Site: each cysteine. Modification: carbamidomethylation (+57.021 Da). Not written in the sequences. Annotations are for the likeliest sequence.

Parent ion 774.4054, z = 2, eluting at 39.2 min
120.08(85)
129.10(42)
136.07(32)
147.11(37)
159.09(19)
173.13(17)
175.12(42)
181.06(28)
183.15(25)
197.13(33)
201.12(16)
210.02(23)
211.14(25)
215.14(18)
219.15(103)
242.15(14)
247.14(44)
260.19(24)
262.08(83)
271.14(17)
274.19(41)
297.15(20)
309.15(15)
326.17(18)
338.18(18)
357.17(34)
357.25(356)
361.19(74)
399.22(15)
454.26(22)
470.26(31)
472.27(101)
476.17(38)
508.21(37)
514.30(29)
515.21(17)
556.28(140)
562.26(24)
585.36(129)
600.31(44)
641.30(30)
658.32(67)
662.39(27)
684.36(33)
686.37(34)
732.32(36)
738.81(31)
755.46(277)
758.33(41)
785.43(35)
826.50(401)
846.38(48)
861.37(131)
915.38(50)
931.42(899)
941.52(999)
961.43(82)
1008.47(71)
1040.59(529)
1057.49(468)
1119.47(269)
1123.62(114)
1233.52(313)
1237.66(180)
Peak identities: 147.11 -> y1, 260.19 -> y2, 357.25 -> y3, 472.27 -> y4, 585.36 -> y5, 755.46 -> y7, 826.50 -> y8, 941.52 -> y9, 1040.59 -> y10, 247.14 -> b2, 508.21 -> b4, 129.10 -> y1-H2O, 454.26 -> y4-H2O, 1123.62 -> y11-CH4SO, 1237.66 -> y12-CH4SO, 658.32 -> b6-CH4SO, 219.15 -> a2, 183.15 -> internal PL-CO, 211.14 -> internal PL, 242.15 -> internal AGI, 262.08 -> internal NM(ox), 326.17 -> internal IDP, 357.17 -> internal DAGI, 399.22 -> internal GIID, 476.17 -> internal NM(ox)VD, 120.08 -> imm F
Putative peptide: FVNM(ox)VDAGIIDPLK
Chance of being right: 0.99
Molecular formula: C70H114N16O21S; From protein: Uncharacterized protein (PPAR00522_LOCUS16355, A0A7S0YJP8); Protein positions: 121-134; Observed mass: 1546.796 Da

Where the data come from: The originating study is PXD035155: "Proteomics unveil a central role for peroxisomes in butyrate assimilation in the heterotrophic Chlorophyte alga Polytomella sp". The biological material was derived from Polytomella sp. SAG 198.80. Sample details: strain: SAG 198.80; material: cells; medium: HAP medium with acetate (1 gC/L); time: exponential growth phase. Protein digestion was performed with trypsin. The measurements were made on Q Exactive HF.